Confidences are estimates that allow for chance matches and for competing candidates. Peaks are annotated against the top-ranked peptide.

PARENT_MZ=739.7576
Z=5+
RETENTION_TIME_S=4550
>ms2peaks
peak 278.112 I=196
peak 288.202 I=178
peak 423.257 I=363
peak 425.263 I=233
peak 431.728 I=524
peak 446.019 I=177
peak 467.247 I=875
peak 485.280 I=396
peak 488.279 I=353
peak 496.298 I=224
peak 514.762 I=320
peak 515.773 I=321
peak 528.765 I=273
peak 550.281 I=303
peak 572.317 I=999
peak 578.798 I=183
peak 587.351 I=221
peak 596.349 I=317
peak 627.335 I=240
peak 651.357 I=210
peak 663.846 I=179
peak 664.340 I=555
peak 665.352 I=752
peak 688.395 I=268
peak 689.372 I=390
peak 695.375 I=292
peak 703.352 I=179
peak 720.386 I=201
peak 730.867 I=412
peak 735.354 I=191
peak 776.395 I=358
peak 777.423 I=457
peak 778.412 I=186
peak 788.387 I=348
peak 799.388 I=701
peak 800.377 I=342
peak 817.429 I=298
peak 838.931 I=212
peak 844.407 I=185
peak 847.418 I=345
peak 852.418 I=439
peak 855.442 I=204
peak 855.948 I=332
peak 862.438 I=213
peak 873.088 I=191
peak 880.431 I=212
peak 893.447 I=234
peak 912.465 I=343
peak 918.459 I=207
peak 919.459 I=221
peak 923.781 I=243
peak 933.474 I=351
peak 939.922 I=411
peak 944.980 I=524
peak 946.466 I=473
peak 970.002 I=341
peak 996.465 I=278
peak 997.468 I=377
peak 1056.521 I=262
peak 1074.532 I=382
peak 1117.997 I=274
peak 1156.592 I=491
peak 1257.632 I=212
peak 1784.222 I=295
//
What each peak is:
  288.202 y2
  425.263 y3
  496.298 y4
  627.335 y5
  799.388 y7
  912.465 y8
  1156.592 y10
  578.798 y10 2+
  1257.632 y11
  939.922 y17 2+
  996.465 y18 2+
  1117.997 y20 2+
  596.349 b5
  862.438 b7
  431.728 b7 2+
  933.474 b8
  467.247 b8 2+
  515.773 b9 2+
  572.317 b10 2+
  665.352 b11 2+
  730.867 b12 2+
  788.387 b13 2+
  852.418 b14 2+
Proposed peptide: RTPLQHEAPLWMDQLCT(-h2o)GCM(ox)KTPFLGDMAHIR - 70%; else RTPLQHEAPLWMDQLCTGCM(ox)KT(-h2o)PFLGDMAHIR - 10%

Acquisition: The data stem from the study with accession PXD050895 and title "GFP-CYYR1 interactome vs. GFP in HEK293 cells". The analysed material came from Homo sapiens. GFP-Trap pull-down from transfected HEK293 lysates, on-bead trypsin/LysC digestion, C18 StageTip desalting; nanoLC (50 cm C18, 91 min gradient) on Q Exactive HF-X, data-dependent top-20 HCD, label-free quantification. Sample conditions: strain: HEK293; material: cell lysate; extract: GFP-Trap affinity pull-down. Protease: trypsin. Spectra from Q Exactive HF-X, fragmentation method HCD.